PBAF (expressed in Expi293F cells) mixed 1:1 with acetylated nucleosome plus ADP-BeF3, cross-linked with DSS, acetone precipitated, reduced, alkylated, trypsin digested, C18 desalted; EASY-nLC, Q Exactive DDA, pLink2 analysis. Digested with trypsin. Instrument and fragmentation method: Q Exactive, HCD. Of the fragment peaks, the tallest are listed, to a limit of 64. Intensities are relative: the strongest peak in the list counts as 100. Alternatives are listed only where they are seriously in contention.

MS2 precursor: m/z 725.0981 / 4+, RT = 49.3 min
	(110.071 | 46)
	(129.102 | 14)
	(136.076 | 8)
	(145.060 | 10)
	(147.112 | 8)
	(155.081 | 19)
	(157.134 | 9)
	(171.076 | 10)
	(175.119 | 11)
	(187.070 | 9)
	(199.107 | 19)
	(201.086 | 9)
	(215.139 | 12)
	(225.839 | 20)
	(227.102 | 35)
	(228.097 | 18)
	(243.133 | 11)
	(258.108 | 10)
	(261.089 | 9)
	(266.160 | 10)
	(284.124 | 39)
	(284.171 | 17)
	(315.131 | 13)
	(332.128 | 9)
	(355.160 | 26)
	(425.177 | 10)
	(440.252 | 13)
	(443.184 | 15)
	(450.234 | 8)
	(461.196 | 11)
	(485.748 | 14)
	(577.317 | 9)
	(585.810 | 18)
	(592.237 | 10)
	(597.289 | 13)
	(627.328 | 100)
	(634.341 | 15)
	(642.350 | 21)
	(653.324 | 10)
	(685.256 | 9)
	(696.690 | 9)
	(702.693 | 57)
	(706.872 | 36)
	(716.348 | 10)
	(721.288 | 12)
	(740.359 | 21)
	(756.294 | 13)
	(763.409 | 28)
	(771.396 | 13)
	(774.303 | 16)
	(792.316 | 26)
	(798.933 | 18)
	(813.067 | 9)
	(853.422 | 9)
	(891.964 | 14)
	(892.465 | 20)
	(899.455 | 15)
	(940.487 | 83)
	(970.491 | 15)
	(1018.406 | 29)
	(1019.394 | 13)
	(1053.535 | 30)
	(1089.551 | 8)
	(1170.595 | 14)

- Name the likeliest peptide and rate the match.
  GSTSGAMEAPEPGEALELSLAGAHGHGVHK, very high, 99%

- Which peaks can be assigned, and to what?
  y19 3+ at 627.328, y19 2+ at 940.487, y21 3+ at 702.693, immonium H at 110.071, internal-EPG at 284.124, y14 2+ at 706.872, internal-PE at 227.102, y21 2+ at 1053.535, b11 at 1018.406, y15 2+ at 763.409, internal-PGEA at 355.160, b9 at 792.316, y13 2+ at 642.350, y18 2+ 13C at 892.465, internal-PG at 155.081, internal-PE-CO at 199.107, y16 2+ at 798.933, b3-H2O at 228.097, y12 2+ at 585.810, y2 at 284.171, b9-H2O at 774.303, y9 at 899.455, y6 at 634.341, b6-H2O at 443.184, y10 at 970.491, y1-H2O at 129.102, y10 2+ at 485.748, y12 at 1170.595, y18 2+ at 891.964, internal-PGEALE at 597.289, y7 at 771.396, b4-H2O at 315.131, b8 at 721.288, internal-LE-CO at 215.139, b6 at 461.196, internal-LE at 243.133, internal-GEA at 258.108, y2-H2O at 266.160, b7 at 592.237, b2 at 145.060, internal-GE at 187.070, internal-ME at 261.089, y5 at 577.317, y24 3+ at 813.067, internal-AME at 332.128, internal-EA at 201.086, y1 at 147.112, y9 2+ at 450.234

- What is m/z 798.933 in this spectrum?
  m/z 798.933 represents y16 2+, namely the last 16 residues (ALELSLAGAHGHGVHK), charge 2+.

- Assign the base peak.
  mz=627.328; ion=y19 3+; description=the last 19 residues (PGEALELSLAGAHGHGVHK), charge 3+

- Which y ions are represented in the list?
  y1, y2, y5, y6, y7, y9, y10, y12, y13, y14, y15, y16, y18, y19, y21 and y24.